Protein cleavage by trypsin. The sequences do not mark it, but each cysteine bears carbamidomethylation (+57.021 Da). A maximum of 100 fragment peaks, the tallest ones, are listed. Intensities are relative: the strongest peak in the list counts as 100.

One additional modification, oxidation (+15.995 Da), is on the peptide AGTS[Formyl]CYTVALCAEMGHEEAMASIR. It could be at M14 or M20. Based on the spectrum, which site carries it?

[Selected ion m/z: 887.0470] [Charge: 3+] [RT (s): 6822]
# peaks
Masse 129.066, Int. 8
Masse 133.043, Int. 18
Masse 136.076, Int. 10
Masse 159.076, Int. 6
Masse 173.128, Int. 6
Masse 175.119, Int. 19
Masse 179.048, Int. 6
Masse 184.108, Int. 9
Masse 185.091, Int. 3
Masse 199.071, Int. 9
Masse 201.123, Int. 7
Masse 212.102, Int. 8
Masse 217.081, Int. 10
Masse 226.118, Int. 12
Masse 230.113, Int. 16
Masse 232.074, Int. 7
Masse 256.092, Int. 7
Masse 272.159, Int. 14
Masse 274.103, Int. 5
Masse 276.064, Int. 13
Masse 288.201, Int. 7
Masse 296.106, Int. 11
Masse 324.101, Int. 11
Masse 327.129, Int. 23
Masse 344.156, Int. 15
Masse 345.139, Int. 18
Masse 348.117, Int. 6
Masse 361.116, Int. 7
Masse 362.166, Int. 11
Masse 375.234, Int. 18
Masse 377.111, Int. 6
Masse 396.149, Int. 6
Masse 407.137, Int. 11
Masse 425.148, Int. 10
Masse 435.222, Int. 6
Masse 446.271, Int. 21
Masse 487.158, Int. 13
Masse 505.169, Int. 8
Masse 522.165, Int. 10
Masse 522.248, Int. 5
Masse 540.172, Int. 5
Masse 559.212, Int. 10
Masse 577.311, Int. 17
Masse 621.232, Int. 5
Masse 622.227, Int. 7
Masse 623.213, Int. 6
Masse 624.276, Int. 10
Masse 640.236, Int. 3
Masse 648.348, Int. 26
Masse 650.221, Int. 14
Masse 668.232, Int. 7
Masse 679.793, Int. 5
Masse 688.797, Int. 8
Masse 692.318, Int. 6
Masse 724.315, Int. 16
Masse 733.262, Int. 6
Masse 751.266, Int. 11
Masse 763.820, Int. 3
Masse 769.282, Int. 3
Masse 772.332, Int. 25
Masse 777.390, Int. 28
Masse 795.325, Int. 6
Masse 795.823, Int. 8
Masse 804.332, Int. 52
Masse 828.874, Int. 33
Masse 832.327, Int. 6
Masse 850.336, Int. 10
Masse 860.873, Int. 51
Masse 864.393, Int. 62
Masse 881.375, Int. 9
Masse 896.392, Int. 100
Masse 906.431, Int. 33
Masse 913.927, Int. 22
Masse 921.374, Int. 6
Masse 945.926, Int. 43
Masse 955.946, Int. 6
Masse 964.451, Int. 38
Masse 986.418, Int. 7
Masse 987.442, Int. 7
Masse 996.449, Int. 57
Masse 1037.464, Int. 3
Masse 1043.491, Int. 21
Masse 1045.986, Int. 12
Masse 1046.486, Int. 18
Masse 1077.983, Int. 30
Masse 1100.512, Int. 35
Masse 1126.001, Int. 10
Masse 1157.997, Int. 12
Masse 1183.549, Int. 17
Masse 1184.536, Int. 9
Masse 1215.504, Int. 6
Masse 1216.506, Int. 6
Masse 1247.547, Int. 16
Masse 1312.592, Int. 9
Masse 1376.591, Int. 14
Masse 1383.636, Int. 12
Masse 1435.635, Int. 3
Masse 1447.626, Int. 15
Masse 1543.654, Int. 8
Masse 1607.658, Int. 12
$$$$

The site is M14: AGTS[Formyl]CYTVALCAEM[Oxidation]GHEEAMASIR. y7 at 777.390, y8 at 906.431 and y10 at 1100.512 can be matched with the modification on M14, but not with it on M20.

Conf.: fairly confident, 90%
Explained peaks:
129.07: b2
133.04: immonium C(cam)
136.08: immonium Y
159.08: internal GT
173.13: internal TV-CO
175.12: y1
199.07: internal TS[Formyl]-H2O
201.12: internal TV
212.10: b3-H2O
217.08: internal TS[Formyl]
230.11: b3
232.07: internal CA
256.09: internal GTS[Formyl]-H2O
272.16: internal TVA
274.10: internal GTS[Formyl]
276.06: internal S[Formyl]C
288.20: y2
296.11: internal CY-CO
324.10: internal CY
327.13: b4-H2O
345.14: b4
361.12: internal CAE
375.23: y3
377.11: internal TS[Formyl]C
396.15: internal HEE
407.14: internal CYT-H2O
425.15: internal CYT
435.22: internal YTVA
446.27: y4
487.16: b5-H2O
505.17: b5
522.25: y9++
540.17: internal TS[Formyl]CY
577.31: y5
624.28: y11++
640.24: a6
648.35: y6
650.22: b6-H2O
668.23: b6
679.79: y12-H2O++
688.80: y12++
692.32: y13-CH4SO++
724.32: y13++
751.27: b7-H2O
769.28: b7
772.33: y14-CH4SO++
777.39: y7
795.33: y14-H2O++
795.82: y14-NH3++
804.33: y14++
828.87: y15-CH4SO++
850.34: b8-H2O
860.87: y15++
864.39: y16-CH4SO++
881.38: p-NH3+++
896.39: y16++
906.43: y8
913.93: y17-CH4SO++
921.37: b9-H2O
945.93: y17++
964.45: y18-CH4SO++
987.44: y18-H2O++
996.45: y18++
1043.49: y9
1045.99: y19-CH4SO++
1046.49: y19-CH4SO++ iso1
1077.98: y19++
1100.51: y10
1126.00: y20-CH4SO++
1158.00: y20++
1183.55: y11-CH4SO
1215.50: y21++
1247.55: y11
1312.59: y12-CH4SO
1376.59: y12
1383.64: y13-CH4SO
1447.63: y13
1543.65: y14-CH4SO
1607.66: y14